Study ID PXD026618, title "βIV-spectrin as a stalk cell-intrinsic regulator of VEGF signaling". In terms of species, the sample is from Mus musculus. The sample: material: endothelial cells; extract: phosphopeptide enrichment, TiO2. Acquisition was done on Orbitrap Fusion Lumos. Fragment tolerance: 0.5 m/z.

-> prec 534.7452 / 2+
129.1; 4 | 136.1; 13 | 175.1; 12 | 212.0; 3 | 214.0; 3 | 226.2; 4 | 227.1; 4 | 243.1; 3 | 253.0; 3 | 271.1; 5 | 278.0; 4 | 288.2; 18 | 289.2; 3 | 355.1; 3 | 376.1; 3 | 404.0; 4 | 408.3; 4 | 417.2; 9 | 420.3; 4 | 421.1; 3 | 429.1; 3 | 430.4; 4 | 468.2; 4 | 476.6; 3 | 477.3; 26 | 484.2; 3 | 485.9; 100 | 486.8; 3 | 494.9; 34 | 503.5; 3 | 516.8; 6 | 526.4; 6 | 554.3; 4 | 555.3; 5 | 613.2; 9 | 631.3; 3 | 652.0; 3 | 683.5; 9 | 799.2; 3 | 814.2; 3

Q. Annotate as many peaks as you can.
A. 175.1: y1 +R; 288.2: y2 +L; 417.2: y3 +E; 631.3: y5 +VD; 613.2: y5-H2O; 253.0: b2-H2O; 554.3: b5-H3PO4; 683.5: b6-H3PO4; 129.1: a1; 243.1: a2; 485.9: precursor-H3PO4++

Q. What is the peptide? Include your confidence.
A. RNS(+79.97)VDELR
Match probability: 99%
Alternatives: n/a

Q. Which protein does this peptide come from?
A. CD2-associated protein (Cd2ap, Q9JLQ0), residues 578 to 585.

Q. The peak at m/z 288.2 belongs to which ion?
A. The ion y2 accounts for m/z 288.2: the last 2 residues (LR), charge 1+.

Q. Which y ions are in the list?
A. y1, y2, y3 and y5.

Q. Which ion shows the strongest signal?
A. The ion observed at m/z 485.9 is precursor-H3PO4++. It represents the whole peptide after loss of phosphoric acid.